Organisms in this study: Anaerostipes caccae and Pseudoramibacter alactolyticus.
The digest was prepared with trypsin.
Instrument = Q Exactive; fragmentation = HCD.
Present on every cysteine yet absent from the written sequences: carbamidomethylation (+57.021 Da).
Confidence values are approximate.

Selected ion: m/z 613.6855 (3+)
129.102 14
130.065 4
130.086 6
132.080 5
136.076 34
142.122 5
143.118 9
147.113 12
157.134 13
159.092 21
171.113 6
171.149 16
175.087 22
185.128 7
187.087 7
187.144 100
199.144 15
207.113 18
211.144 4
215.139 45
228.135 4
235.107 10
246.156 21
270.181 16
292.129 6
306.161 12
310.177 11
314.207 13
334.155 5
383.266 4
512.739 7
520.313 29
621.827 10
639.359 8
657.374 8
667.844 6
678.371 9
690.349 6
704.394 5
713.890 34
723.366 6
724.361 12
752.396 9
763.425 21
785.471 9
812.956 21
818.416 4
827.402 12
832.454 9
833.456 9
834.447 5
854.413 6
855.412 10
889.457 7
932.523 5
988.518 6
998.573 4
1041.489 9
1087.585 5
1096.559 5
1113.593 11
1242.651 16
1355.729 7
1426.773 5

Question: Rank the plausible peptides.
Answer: TIVVAIEDNVKHPLYK - almost certain

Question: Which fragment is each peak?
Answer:
129.102 → y1-H2O+
130.086 → y1-NH3+
136.076 → imm Y
143.118 → internal VA-CO
147.113 → y1+
157.134 → internal AI-CO
171.113 → internal VA
171.149 → internal VV-CO
185.128 → internal AI
187.144 → a2+
199.144 → internal VV
211.144 → internal PL
215.139 → b2+
270.181 → internal VVA
310.177 → y2+
314.207 → b3+
383.266 → internal IVVA
520.313 → y4+
621.827 → y10++
657.374 → y5+
678.371 → y11++
713.890 → y12++
763.425 → y13++
785.471 → y6+
812.956 → y14++
998.573 → y8+
1113.593 → y9+
1242.651 → y10+
1355.729 → y11+
1426.773 → y12+

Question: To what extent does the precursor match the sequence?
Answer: Error in ppm: +2.4 (calculated m/z 613.6840).

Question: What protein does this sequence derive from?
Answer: Small ribosomal subunit protein uS17 (rpsQ, B0MGU6, Anaerostipes caccae), residues 21 to 36.

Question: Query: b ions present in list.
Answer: b2 and b3.

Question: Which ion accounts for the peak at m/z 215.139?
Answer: The ion b2+ accounts for m/z 215.139: the first 2 residues (TI), charge 1+.